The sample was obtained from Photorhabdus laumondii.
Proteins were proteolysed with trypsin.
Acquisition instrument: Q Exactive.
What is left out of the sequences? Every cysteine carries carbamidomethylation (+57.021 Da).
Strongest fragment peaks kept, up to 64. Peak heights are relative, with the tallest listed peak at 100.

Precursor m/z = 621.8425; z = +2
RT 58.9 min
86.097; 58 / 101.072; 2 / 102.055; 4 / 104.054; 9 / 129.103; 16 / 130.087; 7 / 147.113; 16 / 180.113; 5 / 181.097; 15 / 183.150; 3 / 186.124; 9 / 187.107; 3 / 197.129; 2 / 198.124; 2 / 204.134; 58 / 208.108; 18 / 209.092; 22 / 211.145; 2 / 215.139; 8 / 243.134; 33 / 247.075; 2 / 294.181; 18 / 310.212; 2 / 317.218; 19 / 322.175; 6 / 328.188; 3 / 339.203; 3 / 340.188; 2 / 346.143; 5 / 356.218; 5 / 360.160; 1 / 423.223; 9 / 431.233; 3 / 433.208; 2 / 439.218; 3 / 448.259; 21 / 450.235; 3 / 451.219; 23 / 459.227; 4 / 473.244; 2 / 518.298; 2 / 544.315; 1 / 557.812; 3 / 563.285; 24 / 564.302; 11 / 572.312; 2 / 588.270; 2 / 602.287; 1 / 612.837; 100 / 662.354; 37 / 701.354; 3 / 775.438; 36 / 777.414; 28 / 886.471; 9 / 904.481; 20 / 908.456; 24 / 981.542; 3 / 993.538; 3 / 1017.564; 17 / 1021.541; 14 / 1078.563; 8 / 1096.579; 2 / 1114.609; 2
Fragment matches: 147.11 is y(1)+ +K | 204.13 is y(2)+ +G | 317.22 is y(3)+ +L | 448.26 is y(4)+ +M | 563.29 is y(5)+ +D | 662.35 is y(6)+ +V | 775.44 is y(7)+ +L | 904.48 is y(8)+ +E | 1017.56 is y(9)+ +L | 1114.61 is y(10)+ +P | 557.81 is y(10)++ | 339.20 is b(3)+ +QPL | 1096.58 is b(10)+ | 129.10 is y(1)-H2O+ | 130.09 is y(1)-NH3+ | 186.12 is y(2)-H2O+ | 187.11 is y(2)-NH3+ | 431.23 is y(4)-NH3+ | 886.47 is y(8)-H2O+ | 208.11 is b(2)-H2O+ | 209.09 is b(2)-NH3+ | 322.18 is b(3)-NH3+ | 450.24 is b(4)-H2O+ | 451.22 is b(4)-NH3+ | 564.30 is b(5)-NH3+ | 777.41 is b(7)-H2O+ | 908.46 is b(8)-H2O+ | 1021.54 is b(9)-H2O+ | 1078.56 is b(10)-H2O+ | 101.07 is a(1)+ | 198.12 is a(2)+ | 612.84 is p-H2O++ | 183.15 is internal-PL-CO | 211.15 is internal-PL | 215.14 is internal-LE-CO | 243.13 is internal-LE | 247.08 is internal-DM | 328.19 is internal-LVD | 340.19 is internal-PLE | 346.14 is internal-VDM | 356.22 is internal-LEL | 360.16 is internal-DML | 459.23 is internal-LVDM | 86.10 is Imm-L/I | 102.06 is Imm-E | 104.05 is Imm-M
Likeliest peptide: QPLELVDMLGK
ID confidence: confident
Modified residues: none; Calculated mass: 1241.6690 Da; Mass error: +1.2 ppm; Intensity explained: 91%; Cleavages seen: 10 of 10; Source protein: Small ribosomal subunit protein uS9 (rpsI, Q7N079); Residues: 50-60; Taxon: Photorhabdus laumondii; Order not shown by the fragments: none